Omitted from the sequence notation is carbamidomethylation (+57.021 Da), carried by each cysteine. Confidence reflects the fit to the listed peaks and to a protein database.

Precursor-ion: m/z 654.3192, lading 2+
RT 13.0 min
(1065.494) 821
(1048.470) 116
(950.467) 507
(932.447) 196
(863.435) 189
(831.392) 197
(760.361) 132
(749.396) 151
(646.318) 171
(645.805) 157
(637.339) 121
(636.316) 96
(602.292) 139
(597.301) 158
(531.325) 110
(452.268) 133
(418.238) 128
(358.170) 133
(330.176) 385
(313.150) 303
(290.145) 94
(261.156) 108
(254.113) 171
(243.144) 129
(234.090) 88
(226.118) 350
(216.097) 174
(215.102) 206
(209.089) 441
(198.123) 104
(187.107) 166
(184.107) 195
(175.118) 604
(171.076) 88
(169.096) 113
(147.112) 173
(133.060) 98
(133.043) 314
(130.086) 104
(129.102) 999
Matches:
- NKDSNSMIKDR - 99%
Modified residues: none
Theoretical neutral mass: 1306.6299 Da
Bond coverage: 9 of 10
Protein: Lymphocyte-specific helicase (Hells, Q60848)
Residues: 159-169
Measured neutral mass: 1306.624 Da
Peaks accounted for: 175.118 (y1); 226.118 (b2-17); 243.144 (b2); 290.145 (y2); 330.176 (a3); 358.170 (b3); 418.238 (y3); 531.325 (y4); 597.301 (y10(2+)); 645.805 (parent-17(2+)); 749.396 (y6); 863.435 (y7); 950.467 (y8); 1048.470 (y9-17); 1065.494 (y9)

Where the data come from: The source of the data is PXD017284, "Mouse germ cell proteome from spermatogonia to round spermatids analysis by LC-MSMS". The sample comes from Mus musculus. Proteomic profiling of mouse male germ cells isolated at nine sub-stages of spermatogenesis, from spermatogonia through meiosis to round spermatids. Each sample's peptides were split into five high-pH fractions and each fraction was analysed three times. Sample conditions: material: male germ cells; fraction: fraction 1. Proteins were cut into peptides with trypsin. Mass spectrometer: Q Exactive HF. Fragmentation method: HCD.